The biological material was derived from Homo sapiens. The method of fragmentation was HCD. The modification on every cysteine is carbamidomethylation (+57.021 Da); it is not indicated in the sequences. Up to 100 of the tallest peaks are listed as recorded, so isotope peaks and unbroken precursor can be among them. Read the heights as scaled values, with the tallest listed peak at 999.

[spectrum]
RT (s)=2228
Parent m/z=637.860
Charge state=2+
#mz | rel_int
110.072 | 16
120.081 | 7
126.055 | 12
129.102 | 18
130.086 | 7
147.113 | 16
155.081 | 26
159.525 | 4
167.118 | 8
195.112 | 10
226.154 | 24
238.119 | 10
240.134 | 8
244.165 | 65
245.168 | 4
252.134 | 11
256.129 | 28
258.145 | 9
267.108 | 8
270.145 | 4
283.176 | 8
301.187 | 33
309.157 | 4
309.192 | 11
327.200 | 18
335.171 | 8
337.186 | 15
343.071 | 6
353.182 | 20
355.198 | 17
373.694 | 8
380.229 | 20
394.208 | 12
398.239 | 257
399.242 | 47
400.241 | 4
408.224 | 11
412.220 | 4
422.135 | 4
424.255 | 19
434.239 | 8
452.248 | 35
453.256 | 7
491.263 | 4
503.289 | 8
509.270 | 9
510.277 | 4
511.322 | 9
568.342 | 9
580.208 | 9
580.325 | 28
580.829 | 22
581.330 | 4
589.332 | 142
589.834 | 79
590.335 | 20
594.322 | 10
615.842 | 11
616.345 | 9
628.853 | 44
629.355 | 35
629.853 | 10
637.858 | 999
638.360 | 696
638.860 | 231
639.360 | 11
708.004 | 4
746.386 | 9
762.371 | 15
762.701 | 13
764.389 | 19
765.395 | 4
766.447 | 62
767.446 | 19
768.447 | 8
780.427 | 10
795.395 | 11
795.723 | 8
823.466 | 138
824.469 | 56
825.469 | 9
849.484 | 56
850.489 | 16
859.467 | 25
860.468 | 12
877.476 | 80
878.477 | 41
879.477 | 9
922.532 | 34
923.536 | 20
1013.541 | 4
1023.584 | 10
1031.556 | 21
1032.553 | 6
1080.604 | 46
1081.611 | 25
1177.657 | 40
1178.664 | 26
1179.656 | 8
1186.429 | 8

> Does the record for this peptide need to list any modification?
Nope.

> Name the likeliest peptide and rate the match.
{"PPGTVGPTGLPGPK": "secure"}

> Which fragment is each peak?
y1+ 147.113 | y2+ 244.165 | y3+ 301.187 | y4+ 398.239 | y5+ 511.322 | y6+ 568.342 | y8+ 766.447 | y9+ 823.466 | y10+ 922.532 | y11+ 1023.584 | y12+ 1080.604 | y13+ 1177.657 | y13++ 589.332 | b2+ 195.112 | b3+ 252.134 | b4+ 353.182 | b5+ 452.248 | b6+ 509.270 | b9+ 764.389 | b10+ 877.476 | b12+ 1031.556 | y1-H2O+ 129.102 | y1-NH3+ 130.086 | y2-H2O+ 226.154 | y3-H2O+ 283.176 | y4-H2O+ 380.229 | y11-H2O++ 503.289 | y13-H2O++ 580.325 | b4-H2O+ 335.171 | b5-H2O+ 434.239 | b6-H2O+ 491.263 | b9-H2O+ 746.386 | b10-H2O+ 859.467 | b12-H2O+ 1013.541 | a2+ 167.118 | a5+ 424.255 | a10+ 849.484 | precursor-H2O++ 628.853 | precursor++ 637.858 | internal PG 155.081 | internal PGT-H2O 238.119 | internal GTV-H2O 240.134 | internal PGT 256.129 | internal GTV 258.145 | internal PGTV 355.198 | internal PGTVG 412.220 | y2+ 13C 245.168 | y4+ 13C 399.242 | b5+ 13C 453.256 | b6+ 13C 510.277 | y13-H2O++ 13C 580.829 | y13-H2O++ 13C2 581.330 | y13++ 13C 589.834 | y13++ 13C2 590.335 | precursor-H2O++ 13C 629.355 | precursor-H2O++ 13C2 629.853 | precursor++ 13C 638.360 | precursor++ 13C2 638.860 | precursor++ 13C3 639.360 | b9+ 13C 765.395 | y8+ 13C 767.446 | y8+ 13C2 768.447 | y9+ 13C 824.469 | y9+ 13C2 825.469 | a10+ 13C 850.489 | b10-H2O+ 13C 860.468 | b10+ 13C 878.477 | b10+ 13C2 879.477 | y10+ 13C 923.536 | b12+ 13C 1032.553 | y12+ 13C 1081.611 | y13+ 13C 1178.664

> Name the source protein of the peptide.
Collagen alpha-1(XX) chain (COL20A1, Q9P218), residues 1169 to 1182.

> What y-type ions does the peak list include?
y1, y2, y3, y4, y5, y6, y8, y9, y10, y11, y12 and y13.

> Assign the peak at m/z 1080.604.
Peak m/z 1080.604 -> y12+: the last 12 residues (GTVGPTGLPGPK), charge 1+.